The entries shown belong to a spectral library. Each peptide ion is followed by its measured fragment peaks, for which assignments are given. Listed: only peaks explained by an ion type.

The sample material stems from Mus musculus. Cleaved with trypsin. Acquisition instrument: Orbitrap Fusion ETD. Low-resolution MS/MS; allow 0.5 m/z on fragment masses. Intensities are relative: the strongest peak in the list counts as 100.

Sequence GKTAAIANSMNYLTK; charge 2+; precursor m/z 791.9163
429.30 : 11 <b5>
524.27 : 24 <y4 or b6-H2O>
542.26 : 25 <b6>
613.33 : 27 <b7>
727.46 : 29 <b8>
751.29 : 12 <y6-H2O>
769.26 : 29 <y6>
782.66 : 62 <prec-H2O²⁺>
856.37 : 25 <y7>
970.41 : 71 <y8>
971.42 : 28 <y8 isotope>
1041.47 : 100 <y9>
1042.45 : 53 <y9 isotope>
1154.50 : 54 <y10>
1155.53 : 29 <y10 isotope>
1222.52 : 11 <b12>
1225.56 : 34 <y11>
1226.59 : 14 <y11 isotope>
1296.50 : 19 <y12>
Est. probability: 0.99